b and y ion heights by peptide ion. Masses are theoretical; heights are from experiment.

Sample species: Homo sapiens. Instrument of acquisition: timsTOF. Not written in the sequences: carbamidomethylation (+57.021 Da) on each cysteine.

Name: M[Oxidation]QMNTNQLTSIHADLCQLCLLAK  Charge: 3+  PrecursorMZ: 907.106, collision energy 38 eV
276.101   75 (b2)
331.234   44 (y3)
407.142   90 (b3)
521.185   96 (b4)
622.232   61 (b5)
708.324   100 (b12++)
721.368   92 (y12++)
821.426   64 (y14++)
857.898   76 (b15++)
864.334   9 (b7)
871.950   71 (y15++)
977.418   47 (b8)
1001.943   46 (b17++)
1005.522   52 (y8)
1049.543   63 (y18++)
1078.466   19 (b9)
1157.088   63 (y20++)
1222.608   75 (y21++)
1233.633   25 (y10)

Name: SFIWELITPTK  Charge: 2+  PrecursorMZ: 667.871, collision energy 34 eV
345.213   100 (y3)
446.261   48 (y4)
559.345   78 (y5)
801.472   83 (y7)
987.551   96 (y8)

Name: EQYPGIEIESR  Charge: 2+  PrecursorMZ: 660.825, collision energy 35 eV
258.108   63 (b2)
262.151   57 (y2)
421.172   40 (b3)
504.278   23 (y4)
575.246   34 (b5)
633.320   26 (y5)
746.404   49 (y6)
803.426   100 (y7)
900.479   55 (y8)
1063.542   24 (y9)
1191.600   25 (y10)

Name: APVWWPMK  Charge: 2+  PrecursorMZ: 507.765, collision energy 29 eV
375.206   100 (y3)
454.245   17 (b4)
561.285   58 (y4)
640.324   43 (b5)
737.377   18 (b6)
747.365   82 (y5)
846.433   22 (y6)
943.486   53 (y7)

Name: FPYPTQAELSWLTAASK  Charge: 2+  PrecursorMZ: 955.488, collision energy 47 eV
305.182   33 (y3)
408.192   65 (b3)
477.267   100 (y5)
590.351   26 (y6)
606.292   31 (b5)
734.351   63 (b6)
776.430   11 (y7)
805.388   17 (b7)
863.462   27 (y8)
976.546   40 (y9)
1047.515   5 (b9)
1105.589   24 (y10)
1134.547   18 (b10)
1320.626   14 (b11)

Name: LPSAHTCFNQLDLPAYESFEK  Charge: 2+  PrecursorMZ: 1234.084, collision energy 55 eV
506.272   89 (b5)
510.256   49 (y4)
639.298   83 (y5)
802.362   75 (y6)
914.419   44 (b8)
1198.563   83 (y10)
1384.631   100 (b12)

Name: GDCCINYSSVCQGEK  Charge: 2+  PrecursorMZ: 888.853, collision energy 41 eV
461.235   69 (y4)
606.201   68 (b5)
621.266   84 (y5)
807.367   97 (y7)
883.307   61 (b7)
894.399   35 (y8)
1057.462   58 (y9)
1171.505   78 (y10)
1284.589   100 (y11)

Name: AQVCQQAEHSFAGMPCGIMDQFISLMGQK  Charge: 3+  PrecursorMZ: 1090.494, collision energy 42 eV
459.202   86 (b4)
463.233   100 (y4)
576.317   85 (y5)
663.349   50 (y6)
679.301   20 (b12++)
707.812   45 (b13++)
734.370   41 (y13++)
773.332   98 (b14++)
776.433   27 (y7)
862.912   77 (y15++)
901.874   54 (b16++)
930.385   76 (b17++)
956.943   72 (y17++)
1051.560   37 (y9)
1109.960   36 (b20++)
1139.490   30 (b10)
1166.587   50 (y10)
1406.140   27 (y25++)
1545.657   44 (b14)

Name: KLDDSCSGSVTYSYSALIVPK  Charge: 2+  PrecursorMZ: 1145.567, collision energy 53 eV
244.166   49 (y2)
343.234   28 (y3)
456.318   31 (y4)
472.240   100 (b4)
569.402   30 (y5)
640.439   60 (y6)
719.303   67 (b6)
806.335   69 (b7)
863.356   58 (b8)
950.388   38 (b9)
977.567   23 (y9)
1049.457   38 (b10)
1140.630   37 (y10)
1150.505   36 (b11)
1313.568   10 (b12)

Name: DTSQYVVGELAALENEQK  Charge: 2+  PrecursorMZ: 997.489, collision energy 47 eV
275.171   100 (y2)
404.214   16 (y3)
432.173   68 (b4)
518.257   59 (y4)
595.236   39 (b5)
647.299   29 (y5)
694.304   7 (b6)
760.384   66 (y6)
793.373   35 (b7)
831.421   41 (y7)
850.394   49 (b8)
902.458   41 (y8)
1015.542   46 (y9)
1144.584   32 (y10)
1163.558   37 (b11)
1201.606   69 (y11)
1234.595   28 (b12)
1300.674   26 (y12)
1399.743   32 (y13)

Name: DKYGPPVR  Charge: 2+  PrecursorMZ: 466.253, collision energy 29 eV
371.240   32 (y3)
407.193   19 (b3)
468.293   50 (y4)
525.314   78 (y5)
688.378   100 (y6)
816.473   18 (y7)

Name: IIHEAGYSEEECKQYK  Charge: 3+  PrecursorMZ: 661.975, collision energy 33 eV
310.176   35 (y2)
364.234   46 (b3)
493.277   95 (b4)
564.314   48 (b5)
566.330   100 (y4)
621.336   24 (b6)
726.360   96 (y5)
746.325   98 (y12++)
810.846   100 (y13++)
837.875   83 (b14++)
871.431   70 (b8)
879.375   90 (y14++)
984.445   36 (y7)
1000.473   21 (b9)
1129.516   42 (b10)

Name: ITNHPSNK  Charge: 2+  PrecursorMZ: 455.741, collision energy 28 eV
445.241   100 (y4)
466.241   42 (b4)
582.299   46 (y5)
696.342   63 (y6)
764.369   19 (b7)
797.390   38 (y7)